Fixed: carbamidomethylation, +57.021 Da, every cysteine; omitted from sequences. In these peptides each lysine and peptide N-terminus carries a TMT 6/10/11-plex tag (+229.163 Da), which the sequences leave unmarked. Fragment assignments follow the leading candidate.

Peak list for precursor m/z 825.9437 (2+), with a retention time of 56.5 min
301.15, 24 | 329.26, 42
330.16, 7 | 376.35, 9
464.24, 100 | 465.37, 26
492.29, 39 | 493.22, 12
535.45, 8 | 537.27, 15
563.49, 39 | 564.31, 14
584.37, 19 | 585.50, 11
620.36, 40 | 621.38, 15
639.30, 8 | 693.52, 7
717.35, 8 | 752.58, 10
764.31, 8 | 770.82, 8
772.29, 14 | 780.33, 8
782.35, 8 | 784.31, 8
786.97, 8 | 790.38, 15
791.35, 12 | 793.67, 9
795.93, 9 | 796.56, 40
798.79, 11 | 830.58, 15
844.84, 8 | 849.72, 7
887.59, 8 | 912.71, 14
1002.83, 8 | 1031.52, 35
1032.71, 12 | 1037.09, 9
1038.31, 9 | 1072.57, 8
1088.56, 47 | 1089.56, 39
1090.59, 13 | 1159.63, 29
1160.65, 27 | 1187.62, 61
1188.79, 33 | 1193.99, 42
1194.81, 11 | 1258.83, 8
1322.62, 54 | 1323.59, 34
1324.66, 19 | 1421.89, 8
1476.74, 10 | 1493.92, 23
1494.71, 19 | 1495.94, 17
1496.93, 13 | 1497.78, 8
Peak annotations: 464.24 (y4); 764.31 (y7); 1031.52 (y10); 1088.56 (y11); 1159.63 (y12); 1322.62 (y13); 329.26 (b1); 492.29 (b2); 563.49 (b3); 620.36 (b4); 717.35 (b5); 830.58 (b6); 887.59 (b7); 1072.57 (b9); 1187.62 (b10); 1258.83 (b11); 1476.74 (b13); 301.15 (a1); 535.45 (a3); 465.37 (y4 isotope); 493.22 (b2 isotope); 564.31 (b3 isotope); 621.38 (b4 isotope); 1032.71 (y10 isotope); 1089.56 (y11 isotope); 1188.79 (b10 isotope); 1323.59 (y13 isotope)
Sequences that fit:
#1 VYAGPLGNADAFAR - 99%
PTMs: only the fixed ones | Monoisotopic mass: 1649.8728 Da | Error: +0.0 ppm | Backbone bonds with an ion: 11 of 13 | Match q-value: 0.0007 | Protein's organism: Pelagomonas calceolata | Neutral mass: 1649.873 Da

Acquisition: Source species: Pelagomonas calceolata. Recorded for this sample: strain: CCMP1756; material: cells; medium: Aquil synthetic seawater; mixed conditions: iron replete, deplete and resupply at high and low light, day and night, plus pooled reference; fraction: 3. Cleaved with trypsin. Which instrument and fragmentation? LTQ Orbitrap Velos and CID. Fragment m/z values are accurate only to about 0.5.